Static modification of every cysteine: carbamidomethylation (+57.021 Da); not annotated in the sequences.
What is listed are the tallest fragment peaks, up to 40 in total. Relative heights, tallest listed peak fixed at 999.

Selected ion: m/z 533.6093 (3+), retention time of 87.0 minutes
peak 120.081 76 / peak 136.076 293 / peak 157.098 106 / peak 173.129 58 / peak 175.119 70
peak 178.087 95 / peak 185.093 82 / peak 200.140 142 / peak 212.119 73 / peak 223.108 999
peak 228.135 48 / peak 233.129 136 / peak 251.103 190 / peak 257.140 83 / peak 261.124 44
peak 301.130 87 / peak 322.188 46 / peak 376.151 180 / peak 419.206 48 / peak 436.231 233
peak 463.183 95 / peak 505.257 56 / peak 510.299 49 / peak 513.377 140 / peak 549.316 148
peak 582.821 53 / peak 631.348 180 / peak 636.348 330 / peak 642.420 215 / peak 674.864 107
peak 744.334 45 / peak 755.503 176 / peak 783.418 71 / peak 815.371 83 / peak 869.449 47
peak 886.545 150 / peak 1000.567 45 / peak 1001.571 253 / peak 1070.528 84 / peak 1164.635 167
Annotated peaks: 513.377 [y4]; 642.420 [y5 +E]; 755.503 [y6 +L]; 886.545 [y7 +M]; 1001.571 [y8 +D]; 1164.635 [y9 +Y]; 582.821 [y9 2+]; 631.348 [y10 2+ +P]; 674.864 [y11 2+ +S]; 251.103 [b2 +SY]; 223.108 [a2]; 157.098 [int SP-CO]; 185.093 [int SP]; 233.129 [int PY-CO]; 261.124 [int PY]; 376.151 [int PYD]; 463.183 [int SPYD]; 136.076 [imm. Y]
Best candidate: SYSPYDMLESIR(+6)K(+4), high
Mods: a heavy SILAC label on R12 and a SILAC label on K13; Molecular formula: C64[13C]6H105[2H]4N17O23S; Calculated monoisotopic mass: 1597.8055 Da; Share of listed intensity explained: 64%; Cleavages seen: 8 of 12; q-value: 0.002; Neutral mass: 1597.806 Da; Residues the ladder does not order: S1-Y2, S10-K13

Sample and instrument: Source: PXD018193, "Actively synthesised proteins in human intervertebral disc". Species of origin: Homo sapiens. Recorded for this sample: material: nucleus pulposus; clinical group: adolescent idiopathic scoliosis (young, non-degenerated); treatment: ex vivo explant culture with heavy arginine and lysine in hypoxia (1% oxygen); time: 7 days; medium: arginine- and lysine-free alpha-MEM with 10% dialysed FBS, Arg6 and Lys4. Proteins were digested with trypsin. Spectra from Orbitrap Fusion Lumos, fragmentation method HCD.